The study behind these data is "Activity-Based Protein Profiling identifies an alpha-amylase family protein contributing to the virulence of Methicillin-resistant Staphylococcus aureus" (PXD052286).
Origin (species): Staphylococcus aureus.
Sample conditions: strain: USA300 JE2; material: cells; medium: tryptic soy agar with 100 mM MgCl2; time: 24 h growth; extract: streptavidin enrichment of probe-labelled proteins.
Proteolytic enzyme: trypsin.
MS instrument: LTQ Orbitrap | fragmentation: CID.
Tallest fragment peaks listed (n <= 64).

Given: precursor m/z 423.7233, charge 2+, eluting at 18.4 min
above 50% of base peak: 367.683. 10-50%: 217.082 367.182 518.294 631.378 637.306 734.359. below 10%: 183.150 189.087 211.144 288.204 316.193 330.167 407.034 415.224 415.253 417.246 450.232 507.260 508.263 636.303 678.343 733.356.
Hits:
* IPELC[Carbamidomethyl]SK [90%]
Modifications: carbamidomethylation on C5
Monoisotopic mass: 845.4317 Da
Cleavages seen: 3 of 6
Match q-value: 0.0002
Protein's organism: Staphylococcus aureus
Observed mass: 845.432 Da
Identified fragments: 183.150 a2; 211.144 b2; 367.182 y6(2+); 507.260 y4; 636.303 y5; 733.356 y6